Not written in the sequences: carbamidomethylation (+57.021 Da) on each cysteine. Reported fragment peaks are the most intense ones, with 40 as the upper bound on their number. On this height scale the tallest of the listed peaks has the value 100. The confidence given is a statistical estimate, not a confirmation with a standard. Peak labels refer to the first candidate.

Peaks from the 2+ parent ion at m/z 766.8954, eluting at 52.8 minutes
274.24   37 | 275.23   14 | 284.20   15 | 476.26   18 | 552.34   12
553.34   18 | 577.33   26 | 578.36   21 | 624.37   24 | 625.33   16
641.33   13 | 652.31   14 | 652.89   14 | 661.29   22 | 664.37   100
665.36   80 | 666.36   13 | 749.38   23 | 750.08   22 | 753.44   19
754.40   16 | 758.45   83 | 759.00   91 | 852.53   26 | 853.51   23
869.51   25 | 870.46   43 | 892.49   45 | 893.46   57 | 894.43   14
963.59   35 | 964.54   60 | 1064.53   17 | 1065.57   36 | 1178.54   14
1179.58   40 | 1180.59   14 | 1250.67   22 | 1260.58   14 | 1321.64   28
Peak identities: {"y2+": 274.24, "y4+": 476.26, "y5+": 577.33, "y6+": 664.37, "y8+": 892.49, "y9+": 963.59, "y10+": 1064.53, "y11+": 1178.54, "b3+": 284.20, "b7+": 641.33, "b9+": 869.51, "b6-H2O+": 552.34, "b6-NH3+": 553.34, "b7-NH3+": 624.37, "b8-NH3+": 753.44, "b9-NH3+": 852.53}
Call: VLAANTAEVSTSDVR
P(correct): 0.99
Mods: none
Elemental formula: C63H109N19O25
Calculated monoisotopic mass: 1531.7842 Da
Protein match: Uncharacterized protein (AB1Y20_008974, A0AB34K2I1)
Taxon: Prymnesium parvum
Neutral mass: 1531.776 Da
Specificity: one end was not made by the enzyme

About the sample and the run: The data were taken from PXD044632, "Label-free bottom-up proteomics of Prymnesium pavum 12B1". The sample was prepared from Prymnesium parvum. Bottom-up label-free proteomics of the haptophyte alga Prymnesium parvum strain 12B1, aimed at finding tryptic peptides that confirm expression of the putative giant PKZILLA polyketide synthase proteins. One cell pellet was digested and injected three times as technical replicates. Sample conditions: strain: 12B1; material: lyophilized cell pellet; extract: tryptic peptides (urea/SDS lysate). Protein cleavage by trypsin. MS/MS on Orbitrap Fusion, fragmentation by CID. MS2 resolution: low (0.5 m/z tolerance).